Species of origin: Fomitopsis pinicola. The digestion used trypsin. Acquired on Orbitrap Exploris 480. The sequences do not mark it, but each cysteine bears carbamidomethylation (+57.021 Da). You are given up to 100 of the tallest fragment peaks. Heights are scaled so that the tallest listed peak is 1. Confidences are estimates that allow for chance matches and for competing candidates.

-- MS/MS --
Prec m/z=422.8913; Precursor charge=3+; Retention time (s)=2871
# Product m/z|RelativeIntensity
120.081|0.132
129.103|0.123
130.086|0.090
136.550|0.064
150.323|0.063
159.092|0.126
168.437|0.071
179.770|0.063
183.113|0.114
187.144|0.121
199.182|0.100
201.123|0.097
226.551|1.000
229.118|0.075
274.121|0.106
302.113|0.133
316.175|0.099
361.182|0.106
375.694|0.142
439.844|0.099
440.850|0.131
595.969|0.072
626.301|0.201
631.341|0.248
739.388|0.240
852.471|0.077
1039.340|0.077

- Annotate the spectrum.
  361.182 y3; 626.301 y5; 739.388 y6; 852.471 y7; 229.118 b2; 201.123 a2; 159.092 imm(W)

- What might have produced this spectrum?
  LDWLIQHGER
Conf.: 0.99